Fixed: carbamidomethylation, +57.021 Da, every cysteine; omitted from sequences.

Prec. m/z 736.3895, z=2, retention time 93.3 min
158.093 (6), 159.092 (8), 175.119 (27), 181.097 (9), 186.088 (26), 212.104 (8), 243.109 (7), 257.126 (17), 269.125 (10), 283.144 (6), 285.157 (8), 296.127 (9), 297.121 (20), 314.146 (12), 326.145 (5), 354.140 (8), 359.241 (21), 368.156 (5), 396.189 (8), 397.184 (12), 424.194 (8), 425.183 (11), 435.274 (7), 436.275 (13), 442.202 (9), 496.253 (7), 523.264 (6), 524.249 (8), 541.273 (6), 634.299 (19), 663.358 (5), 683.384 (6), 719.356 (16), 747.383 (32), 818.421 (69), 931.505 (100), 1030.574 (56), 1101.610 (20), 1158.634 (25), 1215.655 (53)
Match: AGQGGAVLALCDALR
Probability correct: 99%
Also possible: -
Modifications: only the fixed ones
Mass error: +2.1 ppm
Intensity explained: 82%
Backbone bonds with an ion: 10 of 14
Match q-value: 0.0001
Measured neutral mass: 1470.764 Da
Order taken from the database: A1-Q3, C11-D12, A13-L14
Labelled peaks:
ion	m/z
y1-NH3	158.093
y1	175.119
GQ internal	186.088
GQG internal	243.109
b3	257.126
GGAV internal	285.157
b4-NH3	297.121
b4	314.146
b5-NH3	354.140
y3	359.241
b6-H2O	424.194
b6-NH3	425.183
b6	442.202
b7-H2O	523.264
b7-NH3	524.249
b7	541.273
y5	634.299
y13-H2O++	663.358
y6	747.383
y7	818.421
y8	931.505
y9	1030.574
y10	1101.610
y11	1158.634
y12	1215.655

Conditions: Sample: Bombyx mori. Sample conditions: material: whole animal; time: egg, freshly laid (white); stage: egg. Digested with trypsin. The peptide ions were fragmented by HCD; the mass spectrometer was Orbitrap Exploris 480.